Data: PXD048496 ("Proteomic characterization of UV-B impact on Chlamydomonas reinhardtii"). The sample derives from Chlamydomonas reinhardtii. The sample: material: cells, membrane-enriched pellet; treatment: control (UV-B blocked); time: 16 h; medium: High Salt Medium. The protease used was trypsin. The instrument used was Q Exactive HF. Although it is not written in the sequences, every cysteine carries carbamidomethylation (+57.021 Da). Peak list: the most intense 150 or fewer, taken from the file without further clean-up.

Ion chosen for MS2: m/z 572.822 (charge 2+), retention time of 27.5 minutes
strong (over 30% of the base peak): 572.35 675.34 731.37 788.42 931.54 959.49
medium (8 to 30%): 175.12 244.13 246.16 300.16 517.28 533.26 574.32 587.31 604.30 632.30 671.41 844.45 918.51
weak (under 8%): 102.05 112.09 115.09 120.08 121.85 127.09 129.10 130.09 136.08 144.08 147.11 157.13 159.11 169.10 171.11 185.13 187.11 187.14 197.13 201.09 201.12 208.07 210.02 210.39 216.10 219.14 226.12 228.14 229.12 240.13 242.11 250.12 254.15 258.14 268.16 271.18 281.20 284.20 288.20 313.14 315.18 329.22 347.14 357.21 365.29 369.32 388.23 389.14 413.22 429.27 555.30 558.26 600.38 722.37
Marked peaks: 788.42 [y8]; 675.34 [y7]; 604.30 [y6]; 175.12 [y1]; 246.16 [y2]; 244.13 [b3]; 533.26 [y5]; 159.11 [a2]; 284.20 [GLL internal]; 187.11 [b2]; 226.12 [b3-18]; 329.22 [a4]; 357.21 [b4]; 169.10 [b2-18]; 112.09 [R-17 immonium]
Possible identities:
1) SVGLLAATADAR, high, 99%
Modified residues: none; Explained intensity: 27%; Backbone bonds with an ion: 8 of 11; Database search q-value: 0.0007; Taxon: Chlamydomonas reinhardtii; Order not fixed by the main ion series: S1-V2, T8-D10